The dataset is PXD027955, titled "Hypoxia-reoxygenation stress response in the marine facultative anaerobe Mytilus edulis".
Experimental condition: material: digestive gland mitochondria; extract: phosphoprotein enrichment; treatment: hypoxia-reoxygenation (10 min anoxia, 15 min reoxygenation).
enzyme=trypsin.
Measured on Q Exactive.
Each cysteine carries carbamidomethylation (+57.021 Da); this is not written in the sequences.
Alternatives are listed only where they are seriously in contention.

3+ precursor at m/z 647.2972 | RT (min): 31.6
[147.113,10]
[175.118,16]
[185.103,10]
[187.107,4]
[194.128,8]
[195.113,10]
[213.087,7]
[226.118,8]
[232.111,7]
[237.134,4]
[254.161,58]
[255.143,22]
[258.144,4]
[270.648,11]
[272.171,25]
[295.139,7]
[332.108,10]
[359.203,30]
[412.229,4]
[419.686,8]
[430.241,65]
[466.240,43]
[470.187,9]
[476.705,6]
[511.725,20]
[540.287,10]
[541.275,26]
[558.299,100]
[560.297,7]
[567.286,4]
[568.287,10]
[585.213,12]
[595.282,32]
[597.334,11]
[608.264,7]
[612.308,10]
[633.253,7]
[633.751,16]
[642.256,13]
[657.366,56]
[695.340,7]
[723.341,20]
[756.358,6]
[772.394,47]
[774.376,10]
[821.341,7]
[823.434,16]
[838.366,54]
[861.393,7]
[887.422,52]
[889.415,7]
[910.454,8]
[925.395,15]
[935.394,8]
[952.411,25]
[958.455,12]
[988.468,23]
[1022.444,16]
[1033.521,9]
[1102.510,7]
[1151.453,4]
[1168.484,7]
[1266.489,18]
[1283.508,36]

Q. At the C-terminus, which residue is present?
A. Arginine (R)

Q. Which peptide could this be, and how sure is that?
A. PRPDEQDNTDDVQASPR (confidence 0.99)

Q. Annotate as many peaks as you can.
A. y(1) +R (175.118); y(2) +P (272.171); y(3) +S (359.203); y(4) +A (430.241); y(5) +Q (558.299); y(6) +V (657.366); y(7) +D (772.394); y(8) +D (887.422); y(9) +T (988.468); y(10) +N (1102.510); b(2) +PR (254.161); b(4) +PD (466.240); b(5) +E (595.282); b(6) +Q (723.341); b(7) +D (838.366); b(7)++ (419.686); b(8) +N (952.411); b(8)++ (476.705); b(10) +TD (1168.484); b(11) +D (1283.508); b(11)++ (642.256); y(2)-NH3 (255.143); y(4)-H2O (412.229); y(5)-H2O (540.287); y(5)-NH3 (541.275); y(5)-H2O++ (270.648); b(2)-NH3 (237.134); b(7)-NH3 (821.341); b(10)-NH3 (1151.453); b(11)-NH3 (1266.489); b(11)-H2O++ (633.253); b(11)-NH3++ (633.751); a(5) (567.286); int PD (213.087); int TDD (332.108); int PDEQ (470.187); int PDEQD (585.213)

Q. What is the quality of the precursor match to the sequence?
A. Referenced to the computed m/z of 647.2962, the error is +1.6 ppm.

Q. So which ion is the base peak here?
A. The ion at m/z 558.299 is y(5), corresponding to the last 5 residues (QASPR), charge 1+.

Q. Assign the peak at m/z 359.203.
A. m/z 359.203 represents y(3), namely the last 3 residues (SPR), charge 1+.